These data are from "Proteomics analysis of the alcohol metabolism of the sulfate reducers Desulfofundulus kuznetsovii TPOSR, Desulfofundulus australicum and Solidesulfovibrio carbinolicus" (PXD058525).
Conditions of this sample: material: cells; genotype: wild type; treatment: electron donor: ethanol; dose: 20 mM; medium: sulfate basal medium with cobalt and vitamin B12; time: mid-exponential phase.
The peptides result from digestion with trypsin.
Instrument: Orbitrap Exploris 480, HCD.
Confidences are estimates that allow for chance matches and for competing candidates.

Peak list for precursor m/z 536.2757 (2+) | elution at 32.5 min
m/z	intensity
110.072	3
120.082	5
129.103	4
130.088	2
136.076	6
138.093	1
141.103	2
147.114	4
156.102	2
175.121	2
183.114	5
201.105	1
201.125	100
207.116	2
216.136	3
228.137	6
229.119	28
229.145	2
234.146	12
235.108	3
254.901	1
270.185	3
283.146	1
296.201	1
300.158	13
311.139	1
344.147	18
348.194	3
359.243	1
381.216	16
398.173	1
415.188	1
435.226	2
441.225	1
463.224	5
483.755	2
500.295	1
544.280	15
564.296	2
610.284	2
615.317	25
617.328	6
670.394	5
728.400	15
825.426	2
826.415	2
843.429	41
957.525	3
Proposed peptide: DLDLAYFSK, 0.99
PTMs: none; Calculated monoisotopic mass: 1070.5284 Da; Bond coverage: 7 of 8; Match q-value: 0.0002; Precursor neutral mass: 1070.537 Da
Assignments:
110.072	3	?
120.082	5	F immonium
129.103	4	y1-H2O
130.088	2	y1-NH3
136.076	6	Y immonium
138.093	1	?
141.103	2	?
147.114	4	y1
156.102	2	?
175.121	2	?
183.114	5	?
201.105	1	?
201.125	100	a2
207.116	2	?
216.136	3	y2-H2O
228.137	6	?
229.119	28	b2
229.145	2	?
234.146	12	y2
235.108	3	int AY
254.901	1	?
270.185	3	?
283.146	1	int YF-CO
296.201	1	?
300.158	13	int DLA
311.139	1	int YF
344.147	18	b3
348.194	3	int LAY
359.243	1	?
381.216	16	y3
398.173	1	int YFS
415.188	1	?
435.226	2	?
441.225	1	?
463.224	5	int DLAY
483.755	2	?
500.295	1	?
544.280	15	y4
564.296	2	?
610.284	2	?
615.317	25	y5
617.328	6	?
670.394	5	?
728.400	15	y6
825.426	2	y7-H2O
826.415	2	?
843.429	41	y7
957.525	3	?